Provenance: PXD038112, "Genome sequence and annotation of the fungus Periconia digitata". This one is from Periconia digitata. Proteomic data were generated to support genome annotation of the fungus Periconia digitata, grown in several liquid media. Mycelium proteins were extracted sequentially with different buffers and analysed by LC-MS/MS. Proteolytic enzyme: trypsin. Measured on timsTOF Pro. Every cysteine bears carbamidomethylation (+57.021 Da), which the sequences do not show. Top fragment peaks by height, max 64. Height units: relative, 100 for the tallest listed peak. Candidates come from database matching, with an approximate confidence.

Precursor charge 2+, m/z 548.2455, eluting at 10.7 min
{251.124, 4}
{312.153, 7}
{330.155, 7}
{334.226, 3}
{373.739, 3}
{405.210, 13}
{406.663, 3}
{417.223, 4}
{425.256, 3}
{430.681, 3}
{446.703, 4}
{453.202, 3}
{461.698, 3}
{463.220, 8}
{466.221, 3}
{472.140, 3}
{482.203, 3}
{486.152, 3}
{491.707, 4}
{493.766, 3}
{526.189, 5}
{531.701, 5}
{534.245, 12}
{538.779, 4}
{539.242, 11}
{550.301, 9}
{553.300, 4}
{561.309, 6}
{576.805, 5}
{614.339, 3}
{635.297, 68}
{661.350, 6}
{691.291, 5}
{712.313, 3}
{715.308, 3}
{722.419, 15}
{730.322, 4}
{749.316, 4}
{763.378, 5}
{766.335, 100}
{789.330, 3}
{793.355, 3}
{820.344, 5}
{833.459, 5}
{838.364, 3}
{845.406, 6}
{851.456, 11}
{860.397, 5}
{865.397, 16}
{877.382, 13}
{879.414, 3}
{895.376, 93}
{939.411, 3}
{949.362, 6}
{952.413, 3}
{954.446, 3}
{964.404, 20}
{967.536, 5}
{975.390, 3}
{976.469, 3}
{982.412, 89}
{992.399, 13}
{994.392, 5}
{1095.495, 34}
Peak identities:
y3 +TER: 405.210
y4 +E: 534.245
y5 +T: 635.297
y6 +M: 766.335
y7 +E: 895.376
y8 +S: 982.412
y8(2+): 491.707
b6: 691.291
y6-NH3: 749.316
y8-H2O: 964.404
b3-H2O: 312.153
precursor-H2O(2+): 539.242
precursor: 1095.495
Shortlist: {"LSEMTETER": "almost certain, 99%"}
Formula: C43H74N12O19S
Mass error: -13.6 ppm
Matched intensity: 64%
Bond coverage: 6 of 8
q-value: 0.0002
From protein: NOT2/NOT3/NOT5 C-terminal domain-containing protein (PDIGIT_LOCUS10671, A0A9W4UNN1)
Observed mass: 1094.476 Da
Stretches of unproven order: T7-R9